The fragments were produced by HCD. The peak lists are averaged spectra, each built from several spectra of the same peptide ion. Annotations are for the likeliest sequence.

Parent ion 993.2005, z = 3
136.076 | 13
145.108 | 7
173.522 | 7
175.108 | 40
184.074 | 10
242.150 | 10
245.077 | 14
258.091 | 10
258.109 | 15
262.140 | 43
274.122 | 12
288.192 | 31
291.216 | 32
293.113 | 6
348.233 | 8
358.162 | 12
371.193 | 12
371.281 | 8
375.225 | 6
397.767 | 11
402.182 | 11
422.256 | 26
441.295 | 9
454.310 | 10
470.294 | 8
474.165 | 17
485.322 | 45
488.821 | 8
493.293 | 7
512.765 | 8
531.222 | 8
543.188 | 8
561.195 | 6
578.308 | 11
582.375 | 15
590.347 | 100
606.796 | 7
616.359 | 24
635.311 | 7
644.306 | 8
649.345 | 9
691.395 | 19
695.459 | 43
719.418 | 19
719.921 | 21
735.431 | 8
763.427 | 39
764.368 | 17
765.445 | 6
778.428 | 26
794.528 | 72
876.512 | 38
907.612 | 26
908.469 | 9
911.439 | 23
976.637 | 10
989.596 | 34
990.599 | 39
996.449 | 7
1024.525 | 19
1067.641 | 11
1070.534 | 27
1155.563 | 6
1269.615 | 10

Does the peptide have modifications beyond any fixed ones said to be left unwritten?
Yes, record an iTRAQ 4-plex tag on the N-terminus, carbamidomethylation on C8 and an iTRAQ 4-plex tag on K23.

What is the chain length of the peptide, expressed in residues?
The peptide is 23 residues long.

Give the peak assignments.
291.216 y_1; 422.256 y_2; 493.293 y_3; 590.347 y_4; 691.395 y_5; 778.428 y_6; 1070.534 y_8; 371.281 b_2; 485.322 b_3; 582.375 b_4; 695.459 b_5; 794.528 b_6; 907.612 b_7; 1067.641 b_8; 358.162 internal EID; 371.193 internal LQE; 402.182 internal C[+57.0215]LQ; 531.222 internal C[+57.0215]LQE; 136.076 immonium Y; 145.108 tag ion

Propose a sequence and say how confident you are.
* [+144.1021]-ILNPIVLC[+57.0215]LQEIDELYESTPAMK[+144.1021]: confident